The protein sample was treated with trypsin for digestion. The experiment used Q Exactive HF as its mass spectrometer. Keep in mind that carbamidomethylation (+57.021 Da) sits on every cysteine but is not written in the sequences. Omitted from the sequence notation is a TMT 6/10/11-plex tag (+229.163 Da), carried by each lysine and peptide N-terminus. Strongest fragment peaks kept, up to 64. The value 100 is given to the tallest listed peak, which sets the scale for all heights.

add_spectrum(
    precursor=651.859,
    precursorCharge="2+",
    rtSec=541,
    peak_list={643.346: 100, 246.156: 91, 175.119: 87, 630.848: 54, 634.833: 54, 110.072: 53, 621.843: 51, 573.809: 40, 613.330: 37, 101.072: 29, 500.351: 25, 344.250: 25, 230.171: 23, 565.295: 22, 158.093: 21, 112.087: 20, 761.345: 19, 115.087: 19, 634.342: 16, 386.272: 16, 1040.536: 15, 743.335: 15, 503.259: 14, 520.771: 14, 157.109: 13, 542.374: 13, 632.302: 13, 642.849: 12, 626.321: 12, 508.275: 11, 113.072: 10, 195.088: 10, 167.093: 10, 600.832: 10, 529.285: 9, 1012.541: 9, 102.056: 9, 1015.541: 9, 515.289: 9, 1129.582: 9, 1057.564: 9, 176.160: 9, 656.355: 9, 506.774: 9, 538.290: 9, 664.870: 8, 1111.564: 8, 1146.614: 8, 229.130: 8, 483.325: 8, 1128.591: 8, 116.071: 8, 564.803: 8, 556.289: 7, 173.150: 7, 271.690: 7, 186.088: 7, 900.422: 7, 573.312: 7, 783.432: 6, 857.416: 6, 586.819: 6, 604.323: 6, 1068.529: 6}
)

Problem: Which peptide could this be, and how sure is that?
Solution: RREEQEAR
Reliability: 99%
Lower-ranked matches: none

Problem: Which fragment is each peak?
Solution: y1 +R = 175.119, y2 +A = 246.156, y4 +QE = 503.259, y5 +E = 632.302, y6 +E = 761.345, b1 +R = 386.272, b2 +R = 542.374, b6 = 1057.564, b6(2+) = 529.285, b7 +A = 1128.591, b7(2+) = 564.803, y1-H2O = 157.109, y1-NH3 = 158.093, y2-NH3 = 229.130, y6-H2O = 743.335, y7-NH3 = 900.422, b4-NH3 = 783.432, b6-NH3 = 1040.536, b6-NH3(2+) = 520.771, b7-NH3 = 1111.564, b7-NH3(2+) = 556.289, precursor-H2O(2+) = 642.849, precursor-NH3(2+) = 643.346, Imm-Q = 101.072, Imm-E = 102.056, Imm-R-NH3 = 112.087, intact tag = 230.171

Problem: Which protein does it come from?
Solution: MAP7 domain-containing protein 1 (Map7d1, A2AJI0), residues 658 to 665.

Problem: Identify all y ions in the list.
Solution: y1, y2, y4, y5 and y6.

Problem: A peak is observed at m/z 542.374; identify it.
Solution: Peak m/z 542.374 -> b2: the first 2 residues (RR), charge 1+.